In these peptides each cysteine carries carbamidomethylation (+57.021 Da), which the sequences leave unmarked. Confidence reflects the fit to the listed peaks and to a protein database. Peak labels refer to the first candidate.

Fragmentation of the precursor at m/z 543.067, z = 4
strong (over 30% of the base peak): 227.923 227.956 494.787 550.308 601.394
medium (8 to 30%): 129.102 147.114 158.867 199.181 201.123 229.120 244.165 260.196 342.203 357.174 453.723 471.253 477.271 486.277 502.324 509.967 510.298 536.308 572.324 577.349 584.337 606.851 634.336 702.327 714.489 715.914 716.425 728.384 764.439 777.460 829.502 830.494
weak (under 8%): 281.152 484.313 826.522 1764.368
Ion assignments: 147.114: y1; 260.196: y2; 502.324: y4; 601.394: y5; 714.489: y6; 829.502: y7; 486.277: b8++; 550.308: b9++; 606.851: b10++; 728.384: b12++; 129.102: y1-H2O; 484.313: y4-H2O; 477.271: b8-H2O++; 199.181: a2; 342.203: internal-IVE
Match: LLQHHITQQLQDIVEILK
Reliability: near certain, 99%
Elemental formula: C98H165N27O28 | Intensity explained: 43% | Bond coverage: 9 of 17 | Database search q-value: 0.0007 | Observed mass: 2168.239 Da | Order not shown by the fragments: L1-Q8, E15-I16

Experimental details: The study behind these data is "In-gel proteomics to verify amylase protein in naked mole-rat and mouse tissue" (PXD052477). The study's record names Mus musculus and Heterocephalus glaber. Conditions of this sample: extract: in-gel tryptic digest. Proteins were proteolysed with trypsin. These are HCD spectra acquired on Orbitrap Exploris 480.